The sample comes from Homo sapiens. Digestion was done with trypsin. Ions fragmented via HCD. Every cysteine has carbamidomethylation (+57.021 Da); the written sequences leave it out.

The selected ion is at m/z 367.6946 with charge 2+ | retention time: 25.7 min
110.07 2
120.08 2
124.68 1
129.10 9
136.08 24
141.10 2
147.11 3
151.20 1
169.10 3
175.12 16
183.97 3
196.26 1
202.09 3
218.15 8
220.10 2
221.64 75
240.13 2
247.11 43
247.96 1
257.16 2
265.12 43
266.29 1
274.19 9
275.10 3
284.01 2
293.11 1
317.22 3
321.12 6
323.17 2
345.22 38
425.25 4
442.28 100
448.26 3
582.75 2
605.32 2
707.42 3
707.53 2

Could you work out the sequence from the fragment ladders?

Precursor: m/z 367.6946; charge: 2+; neutral mass: 733.375 Da.

y series, read from the C-terminus, starting from water plus a proton (19.018):
y1 175.12: +156.10 = R
y2 274.19: +99.07 = V
y3 345.22: +71.03 = A
y4 442.28: +97.06 = P
Subtract the last y ion from the whole peptide (MH+): 292.10 = possibly E + Y (order not shown)

Result: {292.10}PAVR, incomplete where a mass is shown.

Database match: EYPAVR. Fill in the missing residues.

Gap 292.10 -> EY (292.106)
Total: 733.376 Da calculated, 733.375 Da from the precursor.

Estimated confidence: fairly high
Interpreted peaks: 136.08 = imm Y; 141.10 = internal-PA-CO; 169.10 = internal-PA; 175.12 = y1; 221.64 = y4^2+; 257.16 = y2-NH3; 265.12 = a2; 274.19 = y2; 275.10 = b2-H2O; 293.11 = b2; 345.22 = y3; 442.28 = y4